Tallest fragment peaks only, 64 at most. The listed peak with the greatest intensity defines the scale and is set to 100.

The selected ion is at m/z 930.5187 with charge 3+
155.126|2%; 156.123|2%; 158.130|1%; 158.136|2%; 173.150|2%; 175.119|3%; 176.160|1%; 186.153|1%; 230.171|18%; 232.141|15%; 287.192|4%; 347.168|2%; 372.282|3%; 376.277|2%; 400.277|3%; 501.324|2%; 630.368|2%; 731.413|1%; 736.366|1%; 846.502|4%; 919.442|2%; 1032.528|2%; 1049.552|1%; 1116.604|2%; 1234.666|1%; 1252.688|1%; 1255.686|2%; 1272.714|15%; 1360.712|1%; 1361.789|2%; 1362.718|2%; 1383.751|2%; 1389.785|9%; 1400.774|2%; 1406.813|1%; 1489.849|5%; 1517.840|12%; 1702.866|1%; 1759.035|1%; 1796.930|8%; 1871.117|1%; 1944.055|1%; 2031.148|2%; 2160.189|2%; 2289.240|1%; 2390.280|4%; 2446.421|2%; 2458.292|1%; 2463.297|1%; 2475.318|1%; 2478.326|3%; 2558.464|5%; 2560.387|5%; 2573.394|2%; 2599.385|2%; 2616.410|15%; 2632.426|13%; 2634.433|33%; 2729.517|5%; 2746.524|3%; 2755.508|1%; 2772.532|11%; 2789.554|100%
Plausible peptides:
1. [+229.1629]-GITEEC[+57.0215]LK[+229.1629]QPSLEQK[+229.1629]EGR (prob. 99%)
Mods: a TMT 6/10/11-plex tag on the N-terminus, carbamidomethylation on C6, a TMT 6/10/11-plex tag on K8 and a TMT 6/10/11-plex tag on K15
Elemental formula: C111[13C]12H208N29[15N]3O38S
Calculated monoisotopic mass: 2788.5362 Da
Intensity explained: 61%
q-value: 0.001
Taxon: Homo sapiens
Peak labels: precursor+ = 2789.554; tag ion = 230.171; y2+ = 232.141; y9+ = 1272.714; b9+ = 1517.840; b8+ = 1389.785; a9+ = 1489.849; y16+ = 2390.280; y5+ = 846.502; b1+ = 287.192; a2+ = 372.282; b2+ = 400.277; y1+ = 175.119; a8+ = 1361.789; b4+ = 630.368; y10+ = 1400.774; y10-NH3+ = 1383.751; y14+ = 2160.189; b6+ = 919.442; y9-NH3+ = 1255.686; y13+ = 2031.148; b7+ = 1032.528; b3+ = 501.324; b13+ = 1944.055; y15+ = 2289.240; y12+ = 1871.117

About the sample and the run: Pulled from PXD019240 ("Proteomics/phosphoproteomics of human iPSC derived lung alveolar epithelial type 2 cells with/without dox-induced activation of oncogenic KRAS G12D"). The sample is from Homo sapiens. The sample: strain: iPSC line with NKX2-1 GFP and SFTPC tdTomato reporters; material: iPSC-derived alveolar epithelial type 2 cells; genotype: doxycycline-inducible KRAS G12D in AAVS1; extract: whole proteome; tmt mix: doxycycline vs vehicle. Protein cleavage by trypsin. The instrument used was Q Exactive HF-X. Charge deconvolution was applied to those fragments whose charge was readable.